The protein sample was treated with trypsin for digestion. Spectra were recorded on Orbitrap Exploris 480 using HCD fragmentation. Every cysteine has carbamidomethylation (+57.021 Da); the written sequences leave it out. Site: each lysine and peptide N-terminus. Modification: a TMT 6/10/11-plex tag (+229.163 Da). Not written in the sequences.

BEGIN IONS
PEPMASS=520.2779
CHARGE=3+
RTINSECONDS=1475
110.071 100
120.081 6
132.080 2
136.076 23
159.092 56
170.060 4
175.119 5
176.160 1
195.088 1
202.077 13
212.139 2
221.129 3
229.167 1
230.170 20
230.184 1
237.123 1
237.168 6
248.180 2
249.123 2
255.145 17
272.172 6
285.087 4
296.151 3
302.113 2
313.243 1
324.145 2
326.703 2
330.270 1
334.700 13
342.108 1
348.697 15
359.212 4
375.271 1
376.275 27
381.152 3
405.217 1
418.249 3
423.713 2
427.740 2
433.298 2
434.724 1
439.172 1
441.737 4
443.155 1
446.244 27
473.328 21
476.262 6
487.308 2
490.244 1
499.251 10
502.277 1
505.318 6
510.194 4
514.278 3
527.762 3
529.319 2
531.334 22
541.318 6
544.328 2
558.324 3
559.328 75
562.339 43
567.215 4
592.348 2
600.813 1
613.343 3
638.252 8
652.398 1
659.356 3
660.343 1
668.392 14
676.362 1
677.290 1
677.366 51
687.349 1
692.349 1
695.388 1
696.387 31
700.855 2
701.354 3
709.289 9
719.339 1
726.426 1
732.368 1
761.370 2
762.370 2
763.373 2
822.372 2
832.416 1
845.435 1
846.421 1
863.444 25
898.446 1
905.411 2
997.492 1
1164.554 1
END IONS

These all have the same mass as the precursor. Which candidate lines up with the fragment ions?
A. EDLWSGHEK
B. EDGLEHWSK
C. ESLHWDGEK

C

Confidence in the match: 99%
Labelled peaks:
* 376.28 = y1 +K
* 505.32 = y2 +E
* 562.34 = y3 +G
* 677.37 = y4 +D
* 863.44 = y5 +W
* 600.81 = y8^2 +SLH
* 359.21 = b1 +E
* 446.24 = b2 +S
* 559.33 = b3 +L
* 696.39 = b4 +H
* 348.70 = b4^2
* 441.74 = b5^2 +W
* 997.49 = b6 +D
* 499.25 = b6^2
* 527.76 = b7^2 +G
* 487.31 = y2-H2O
* 544.33 = y3-H2O
* 659.36 = y4-H2O
* 660.34 = y4-NH3
* 845.44 = y5-H2O
* 846.42 = y5-NH3
* 423.71 = y5-NH3^2
* 541.32 = b3-H2O
* 490.24 = b6-H2O^2
* 418.25 = a2
* 531.33 = a3
* 668.39 = a4
* 514.28 = precursor-H2O^3
* 296.15 = internal HW-CO
* 302.11 = internal WD
* 324.15 = internal HW
* 439.17 = internal HWD
* 110.07 = Imm-H
* 159.09 = Imm-W
* 230.17 = tag ion